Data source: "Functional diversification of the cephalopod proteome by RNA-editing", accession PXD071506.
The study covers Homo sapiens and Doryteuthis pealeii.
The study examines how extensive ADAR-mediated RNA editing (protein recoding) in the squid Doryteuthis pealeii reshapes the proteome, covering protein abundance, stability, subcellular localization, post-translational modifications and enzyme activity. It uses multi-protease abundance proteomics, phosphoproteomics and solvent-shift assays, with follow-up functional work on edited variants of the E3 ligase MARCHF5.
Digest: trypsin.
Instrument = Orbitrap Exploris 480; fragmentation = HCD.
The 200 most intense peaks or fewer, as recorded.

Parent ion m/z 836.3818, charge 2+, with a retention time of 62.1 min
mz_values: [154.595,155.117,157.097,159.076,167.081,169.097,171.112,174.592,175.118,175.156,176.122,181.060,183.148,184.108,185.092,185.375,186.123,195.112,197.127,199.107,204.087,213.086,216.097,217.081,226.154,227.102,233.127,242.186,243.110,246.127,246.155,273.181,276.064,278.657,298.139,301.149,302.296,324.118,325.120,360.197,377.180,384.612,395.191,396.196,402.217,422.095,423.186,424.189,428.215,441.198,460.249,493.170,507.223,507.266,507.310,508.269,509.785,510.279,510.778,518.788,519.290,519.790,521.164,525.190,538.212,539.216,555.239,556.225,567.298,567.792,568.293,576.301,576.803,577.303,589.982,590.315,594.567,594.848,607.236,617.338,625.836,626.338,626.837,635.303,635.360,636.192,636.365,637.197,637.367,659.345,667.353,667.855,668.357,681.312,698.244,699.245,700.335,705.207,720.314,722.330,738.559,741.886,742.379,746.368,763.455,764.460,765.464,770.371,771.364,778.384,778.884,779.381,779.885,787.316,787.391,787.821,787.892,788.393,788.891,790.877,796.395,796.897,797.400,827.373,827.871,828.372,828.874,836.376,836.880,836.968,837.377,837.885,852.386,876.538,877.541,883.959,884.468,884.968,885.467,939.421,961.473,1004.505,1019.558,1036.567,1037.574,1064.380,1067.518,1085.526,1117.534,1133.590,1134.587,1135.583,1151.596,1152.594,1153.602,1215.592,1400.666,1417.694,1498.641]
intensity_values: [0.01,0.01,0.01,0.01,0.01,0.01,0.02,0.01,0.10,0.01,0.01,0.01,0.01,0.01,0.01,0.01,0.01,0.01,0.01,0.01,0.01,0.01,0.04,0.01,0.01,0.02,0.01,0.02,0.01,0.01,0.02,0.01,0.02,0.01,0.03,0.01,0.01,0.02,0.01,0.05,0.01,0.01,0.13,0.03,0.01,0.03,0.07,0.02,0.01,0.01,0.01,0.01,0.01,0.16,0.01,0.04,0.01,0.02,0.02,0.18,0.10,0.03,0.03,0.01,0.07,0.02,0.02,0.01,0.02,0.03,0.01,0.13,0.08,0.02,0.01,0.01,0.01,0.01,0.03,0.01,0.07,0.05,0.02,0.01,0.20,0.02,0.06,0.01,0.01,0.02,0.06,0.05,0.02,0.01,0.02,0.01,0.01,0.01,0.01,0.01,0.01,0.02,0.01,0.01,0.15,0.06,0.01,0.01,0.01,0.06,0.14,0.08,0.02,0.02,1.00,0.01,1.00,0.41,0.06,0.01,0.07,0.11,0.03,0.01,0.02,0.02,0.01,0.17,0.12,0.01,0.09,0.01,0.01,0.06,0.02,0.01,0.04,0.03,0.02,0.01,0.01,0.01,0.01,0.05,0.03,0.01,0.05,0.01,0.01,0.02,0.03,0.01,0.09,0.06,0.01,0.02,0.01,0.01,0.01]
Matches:
* (pyro)-QET(ph)VDC(cam)LKKFNAR (confidence 99%)
Modified residues: cyclisation to pyroglutamate on the N-terminus, phosphorylation on T3 and carbamidomethylation on C6; Mass error: +0.2 ppm; Explained intensity: 77%; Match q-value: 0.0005; Residues whose order the peaks leave open: Q1-T3
Peak labels:
- y1, 175.118
- y1 13C, 176.122
- a2, 213.086
- internal LK, 242.186
- y2, 246.155
- internal DC(cam), 276.064
- b3-H3PO4, 324.118
- b3-H3PO4 13C, 325.120
- y3, 360.197
- internal C(cam)LK, 402.217
- b3, 422.095
- b4-H3PO4, 423.186
- b4-H3PO4 13C, 424.189
- a4, 493.170
- y4, 507.266
- y4 13C, 508.269
- y8-NH3++, 510.279
- y8-NH3++ 13C, 510.778
- y8++, 518.788
- y8++ 13C, 519.290
- y8++ 13C2, 519.790
- b4, 521.164
- b5-H3PO4, 538.212
- b5-H3PO4 13C, 539.216
- y9-H2O++, 567.298
- y9-NH3++, 567.792
- y9-NH3++ 13C, 568.293
- y9++, 576.301
- y9++ 13C, 576.803
- y9++ 13C2, 577.303
- y10++, 625.836
- y10++ 13C, 626.338
- y10++ 13C2, 626.837
- y5, 635.360
- b5, 636.192
- y5 13C, 636.365
- b5 13C, 637.197
- y5 13C2, 637.367
- y11-H3PO4++, 667.353
- y11-H3PO4++ 13C, 667.855
- y11-H3PO4++ 13C2, 668.357
- b6-H3PO4, 698.244
- b6-H3PO4 13C, 699.245
- b12-H3PO4++, 700.335
- y6, 763.455
- y6 13C, 764.460
- y6 13C2, 765.464
- precursor-H3PO4++, 787.391
- precursor-H3PO4++ 13C, 787.892
- precursor-H3PO4++ 13C2, 788.393
- precursor-H3PO4++ 13C3, 788.891
- precursor-H2O++, 827.373
- precursor-NH3++, 827.871
- precursor-NH3++ 13C, 828.372
- precursor-NH3++ 13C2, 828.874
- precursor++, 836.376
- precursor++ 13C, 836.880
- precursor++ 13C2, 837.377
- precursor++ 13C3, 837.885
- y7, 876.538
- y7 13C, 877.541
- b8-H3PO4, 939.421
- y8, 1036.567
- y8 13C, 1037.574
- b9-H3PO4, 1067.518
- y9-H2O, 1133.590
- y9-H2O 13C, 1134.587
- y9-H2O 13C2, 1135.583
- y9, 1151.596
- y9 13C, 1152.594
- y9 13C2, 1153.602